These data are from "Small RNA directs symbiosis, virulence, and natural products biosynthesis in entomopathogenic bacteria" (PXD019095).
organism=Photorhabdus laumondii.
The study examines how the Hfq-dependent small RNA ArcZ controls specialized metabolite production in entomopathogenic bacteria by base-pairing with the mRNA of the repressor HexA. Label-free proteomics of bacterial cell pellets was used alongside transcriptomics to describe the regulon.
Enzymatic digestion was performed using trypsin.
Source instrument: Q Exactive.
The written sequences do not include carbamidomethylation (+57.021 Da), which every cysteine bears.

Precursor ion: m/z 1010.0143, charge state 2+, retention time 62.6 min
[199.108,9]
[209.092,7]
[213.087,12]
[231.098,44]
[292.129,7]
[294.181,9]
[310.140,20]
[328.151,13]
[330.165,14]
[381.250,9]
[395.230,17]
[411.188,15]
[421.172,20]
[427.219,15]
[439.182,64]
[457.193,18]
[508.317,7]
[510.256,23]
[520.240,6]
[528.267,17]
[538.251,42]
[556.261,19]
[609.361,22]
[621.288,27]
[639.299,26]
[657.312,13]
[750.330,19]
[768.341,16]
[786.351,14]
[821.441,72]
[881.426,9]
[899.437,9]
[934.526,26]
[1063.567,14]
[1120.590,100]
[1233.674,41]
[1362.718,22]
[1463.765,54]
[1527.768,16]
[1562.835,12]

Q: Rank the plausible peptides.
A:
1) EPTEVTEIGELPDTLTFK: 0.99

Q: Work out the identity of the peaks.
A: a2 (199.108) | b2-H2O (209.092) | internal PD (213.087) | internal TE (231.098) | y2 (294.181) | b3-H2O (310.140) | b3 (328.151) | internal TEV (330.165) | y3 (395.230) | internal PTEV (427.219) | b4-H2O (439.182) | b4 (457.193) | y4 (508.317) | a5 (528.267) | b5-H2O (538.251) | b5 (556.261) | y5 (609.361) | b6-H2O (639.299) | b6 (657.312) | b7-H2O (768.341) | b7 (786.351) | y7 (821.441) | b8-H2O (881.426) | b8 (899.437) | y8 (934.526) | y9 (1063.567) | y10 (1120.590) | y11 (1233.674) | y12 (1362.718) | y13 (1463.765) | y14 (1562.835)

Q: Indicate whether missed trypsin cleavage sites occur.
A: Count: 0.

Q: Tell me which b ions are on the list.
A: b3, b4, b5, b6, b7 and b8.